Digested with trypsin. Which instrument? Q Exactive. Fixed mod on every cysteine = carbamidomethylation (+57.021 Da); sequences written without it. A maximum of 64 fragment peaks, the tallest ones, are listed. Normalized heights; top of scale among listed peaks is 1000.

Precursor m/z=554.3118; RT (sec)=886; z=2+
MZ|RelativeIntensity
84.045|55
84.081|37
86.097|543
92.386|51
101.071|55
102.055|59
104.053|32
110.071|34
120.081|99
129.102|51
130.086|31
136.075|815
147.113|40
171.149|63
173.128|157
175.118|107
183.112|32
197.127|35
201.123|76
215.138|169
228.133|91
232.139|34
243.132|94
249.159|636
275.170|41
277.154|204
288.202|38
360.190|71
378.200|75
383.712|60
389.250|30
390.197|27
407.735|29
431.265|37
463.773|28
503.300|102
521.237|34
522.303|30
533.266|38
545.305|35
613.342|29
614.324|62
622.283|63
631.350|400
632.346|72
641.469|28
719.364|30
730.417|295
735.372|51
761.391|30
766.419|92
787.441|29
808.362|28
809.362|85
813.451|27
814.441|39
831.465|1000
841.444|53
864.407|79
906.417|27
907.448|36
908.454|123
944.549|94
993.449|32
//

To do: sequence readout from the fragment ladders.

Precursor m/z 554.3118, charge 2+, neutral mass 1106.609 Da.

Reading the y ions from the C-terminus, with water plus a proton (19.018) as the start:
y1 175.118: +156.100 = R
y2 288.202: +113.084 = L/I
y3 389.250: +101.048 = T
y5 631.350: +242.100 = a gap that fits N + Q (order open)
y6 730.417: +99.067 = V
y7 831.465: +101.048 = T
y8 944.549: +113.084 = L/I
Last y ion to MH+: 163.07 = Y

Beginning at a proton (1.007), read the b ions from the N-terminus:
b2 277.154: +276.147 = a gap that fits L/I + Y (order open)
b3 378.200: +101.046 = T
b? 719.364: +341.164 = a gap, not read here
What remains between the final b ion and the whole peptide (MH+, less water)? 370.24 = a gap, not read here

Result: YLTV[242.100 Da]TLR, incomplete where a mass is shown. L is written for L/I.

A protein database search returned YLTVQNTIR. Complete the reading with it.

The gap of 242.100 is QN, calculated 242.102.
The peptide's calculated mass is 1106.608 Da.

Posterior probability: 99%
Identified fragments: imm(Q-NH3) at 84.045 | imm(L/I) at 86.097 | imm(Q) at 101.071 | imm(Y) at 136.075 | internal-TV-CO at 173.128 | y1 at 175.118 | internal-TV-H2O at 183.112 | internal-LT-H2O at 197.127 | internal-TV at 201.123 | internal-LT at 215.138 | internal-VQ at 228.133 | a2 at 249.159 | b2 at 277.154 | y2 at 288.202 | b3-H2O at 360.190 | b3 at 378.200 | y3 at 389.250 | y8-H2O²⁺ at 463.773 | parent-H2O²⁺ at 545.305 | y5-H2O at 613.342 | y5-NH3 at 614.324 | y5 at 631.350 | b6 at 719.364 | y6 at 730.417 | y7-H2O at 813.451 | y7-NH3 at 814.441 | y7 at 831.465 | y8 at 944.549